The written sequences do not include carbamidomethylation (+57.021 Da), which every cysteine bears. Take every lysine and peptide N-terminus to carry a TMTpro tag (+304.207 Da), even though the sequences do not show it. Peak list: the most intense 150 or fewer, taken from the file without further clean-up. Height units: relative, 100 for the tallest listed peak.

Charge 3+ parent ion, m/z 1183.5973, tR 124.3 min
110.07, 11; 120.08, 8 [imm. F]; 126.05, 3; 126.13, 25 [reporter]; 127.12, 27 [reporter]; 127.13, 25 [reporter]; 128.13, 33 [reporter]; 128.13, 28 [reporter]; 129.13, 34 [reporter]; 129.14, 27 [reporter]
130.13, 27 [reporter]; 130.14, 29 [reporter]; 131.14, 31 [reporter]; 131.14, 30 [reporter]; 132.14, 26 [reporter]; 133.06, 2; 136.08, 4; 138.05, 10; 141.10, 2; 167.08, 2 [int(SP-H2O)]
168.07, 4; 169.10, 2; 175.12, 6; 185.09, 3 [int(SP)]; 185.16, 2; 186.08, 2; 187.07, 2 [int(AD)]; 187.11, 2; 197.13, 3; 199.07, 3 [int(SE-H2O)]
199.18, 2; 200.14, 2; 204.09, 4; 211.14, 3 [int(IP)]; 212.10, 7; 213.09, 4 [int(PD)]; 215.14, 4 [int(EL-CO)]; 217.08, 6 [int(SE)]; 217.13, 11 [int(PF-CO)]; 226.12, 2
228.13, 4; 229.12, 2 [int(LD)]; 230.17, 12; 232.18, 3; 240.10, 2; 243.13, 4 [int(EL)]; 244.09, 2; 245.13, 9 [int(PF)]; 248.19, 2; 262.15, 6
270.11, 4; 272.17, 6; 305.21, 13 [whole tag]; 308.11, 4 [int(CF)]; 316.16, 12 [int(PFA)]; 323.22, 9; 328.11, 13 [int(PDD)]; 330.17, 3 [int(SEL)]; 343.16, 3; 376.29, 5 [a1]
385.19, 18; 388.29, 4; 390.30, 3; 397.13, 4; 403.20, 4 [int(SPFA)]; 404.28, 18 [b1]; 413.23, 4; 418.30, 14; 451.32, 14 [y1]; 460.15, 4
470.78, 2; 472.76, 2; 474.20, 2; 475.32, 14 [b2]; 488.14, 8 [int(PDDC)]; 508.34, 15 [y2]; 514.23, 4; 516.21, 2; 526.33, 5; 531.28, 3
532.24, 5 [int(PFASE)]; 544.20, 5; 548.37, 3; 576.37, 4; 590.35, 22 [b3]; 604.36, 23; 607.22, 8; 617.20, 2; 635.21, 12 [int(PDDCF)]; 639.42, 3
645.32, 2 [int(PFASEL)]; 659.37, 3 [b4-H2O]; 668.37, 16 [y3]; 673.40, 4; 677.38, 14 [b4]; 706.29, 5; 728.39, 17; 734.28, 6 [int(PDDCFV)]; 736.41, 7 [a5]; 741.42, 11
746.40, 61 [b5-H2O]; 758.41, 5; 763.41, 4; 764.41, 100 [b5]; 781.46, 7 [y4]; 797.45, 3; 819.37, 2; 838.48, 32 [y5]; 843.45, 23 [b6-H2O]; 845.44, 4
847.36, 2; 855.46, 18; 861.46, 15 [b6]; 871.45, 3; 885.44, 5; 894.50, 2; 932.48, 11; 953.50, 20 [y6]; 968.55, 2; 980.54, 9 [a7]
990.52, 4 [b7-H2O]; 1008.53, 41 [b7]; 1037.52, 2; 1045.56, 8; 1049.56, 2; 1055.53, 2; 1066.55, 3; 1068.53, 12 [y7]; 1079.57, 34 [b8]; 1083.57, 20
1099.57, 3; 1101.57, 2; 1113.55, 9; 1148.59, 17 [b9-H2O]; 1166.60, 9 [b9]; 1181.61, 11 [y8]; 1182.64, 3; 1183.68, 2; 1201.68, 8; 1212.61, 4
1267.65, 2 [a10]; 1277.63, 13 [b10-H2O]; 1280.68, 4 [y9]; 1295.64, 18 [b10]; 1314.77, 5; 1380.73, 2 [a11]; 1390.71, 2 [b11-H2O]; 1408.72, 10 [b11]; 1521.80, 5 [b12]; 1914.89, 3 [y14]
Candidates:
* VADSSPFASELLIPDDCFVLDN(+0.98)GLCGK: 0.99
Chemical formula: C144[13C]14H248N32[15N]4O51S2; Mass error: -0.3 ppm; Explained intensity: 72%; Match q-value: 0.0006; Taxon: Mus musculus; Observed mass: 3547.770 Da; Residues the ladder does not order: P14-F18

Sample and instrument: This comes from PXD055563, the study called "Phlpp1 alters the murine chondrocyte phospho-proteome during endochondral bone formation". Species sampled: Mus musculus. Conditions of this sample: material: chondrocytes; extract: total protein (unenriched); fraction: 11. Enzymatic digestion was performed using trypsin. The peptides were measured on Orbitrap Fusion Lumos.